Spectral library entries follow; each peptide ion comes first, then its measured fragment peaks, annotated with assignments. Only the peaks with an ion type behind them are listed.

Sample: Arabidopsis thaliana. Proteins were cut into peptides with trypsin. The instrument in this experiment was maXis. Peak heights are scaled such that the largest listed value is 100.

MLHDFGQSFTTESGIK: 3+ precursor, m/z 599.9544
258.14 → 12 = y5-H2O(2+)
317.22 → 26 = y3
366.17 → 23 = internal LHD
382.19 → 12 = b3
387.19 → 19 = internal ESGI
404.25 → 25 = y4
497.22 → 16 = b4
515.28 → 12 = y5-H2O
533.29 → 27 = y5
634.34 → 49 = y6
701.31 → 20 = b6
735.39 → 100 = y7
829.36 → 16 = b7
882.46 → 20 = y8
898.39 → 14 = b8-H2O
916.39 → 23 = b8
969.49 → 22 = y9
Certainty: almost certain